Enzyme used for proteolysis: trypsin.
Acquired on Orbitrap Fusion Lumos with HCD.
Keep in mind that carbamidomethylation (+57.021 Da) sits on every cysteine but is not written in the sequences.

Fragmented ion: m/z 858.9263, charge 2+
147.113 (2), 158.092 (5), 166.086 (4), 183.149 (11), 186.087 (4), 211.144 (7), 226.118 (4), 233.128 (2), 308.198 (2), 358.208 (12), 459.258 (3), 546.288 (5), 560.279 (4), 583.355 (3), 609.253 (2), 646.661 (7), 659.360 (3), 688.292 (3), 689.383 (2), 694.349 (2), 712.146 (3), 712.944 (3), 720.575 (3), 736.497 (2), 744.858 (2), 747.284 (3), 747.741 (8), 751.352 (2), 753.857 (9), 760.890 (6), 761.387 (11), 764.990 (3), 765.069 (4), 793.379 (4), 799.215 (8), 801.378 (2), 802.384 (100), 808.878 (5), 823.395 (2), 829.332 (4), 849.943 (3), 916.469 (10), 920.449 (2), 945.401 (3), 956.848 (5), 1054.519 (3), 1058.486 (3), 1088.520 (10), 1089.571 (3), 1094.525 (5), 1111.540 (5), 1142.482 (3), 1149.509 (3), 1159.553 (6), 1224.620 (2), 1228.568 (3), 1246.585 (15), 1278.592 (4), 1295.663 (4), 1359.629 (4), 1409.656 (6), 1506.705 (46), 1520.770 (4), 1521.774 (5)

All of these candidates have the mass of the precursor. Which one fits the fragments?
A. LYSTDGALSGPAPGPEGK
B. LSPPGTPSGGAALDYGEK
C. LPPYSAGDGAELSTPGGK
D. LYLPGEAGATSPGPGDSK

The answer is C.

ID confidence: near certain, 99%
Fragment matches:
- y1, 147.11
- a2, 183.15
- b2, 211.14
- b3, 308.20
- y4, 358.21
- y5, 459.26
- y6, 546.29
- y16-H2O++, 744.86
- y16++, 753.86
- y17-H2O++, 793.38
- b8, 801.38
- y17++, 802.38
- y10, 916.47
- b11, 1058.49
- y12, 1088.52
- y13, 1159.55
- y14-H2O, 1228.57
- y14, 1246.59
- b14, 1359.63
- y15, 1409.66
- y16, 1506.71